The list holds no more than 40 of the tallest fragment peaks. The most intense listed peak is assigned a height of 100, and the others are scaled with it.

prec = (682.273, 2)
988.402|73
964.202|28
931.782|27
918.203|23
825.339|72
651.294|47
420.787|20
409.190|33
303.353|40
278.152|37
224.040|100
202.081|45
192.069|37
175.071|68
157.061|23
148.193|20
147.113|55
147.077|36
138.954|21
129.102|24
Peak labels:
147.113	y1 +K
278.152	y2 +M
409.190	y3 +M
651.294	y5 +NQ
825.339	y6 +C[Propionamide]
988.402	y7 +Y
175.071	b2 +SS
129.102	y1-H2O
157.061	b2-H2O
147.077	a2
202.081	internal SN
Interpretation: SSSNYC[Propionamide]NQMMK [secure, 99%]
Modifications: propionamide on C6 | Intensity explained: 62% | Backbone bonds with an ion: 7 of 10 | Protein match: Ribonuclease pancreatic (RNASE1, P61823) | Residues: 47-57 | Species: Bos taurus

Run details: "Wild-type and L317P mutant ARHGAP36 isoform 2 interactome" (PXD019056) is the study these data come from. The material is from Mus musculus. The study asks which proteins preferentially bind active ARHGAP36 isoform 2, a Gli-activating GAP-like protein. NIH-3T3 fibroblasts were retrovirally transduced with LAP-tagged wild-type or inactive L317P mutant ARHGAP36, and interactors were isolated by tandem affinity purification and compared by spectral counting. Sample details: strain: NIH-3T3; material: fibroblast cells; treatment: retroviral transduction of ARHGAP36-LAP; time: 24 hours after transduction; medium: DMEM with 10% calf serum; extract: LAP tandem affinity purification (anti-GFP and S-protein beads), on-bead digest. Proteins were subjected to digestion with trypsin.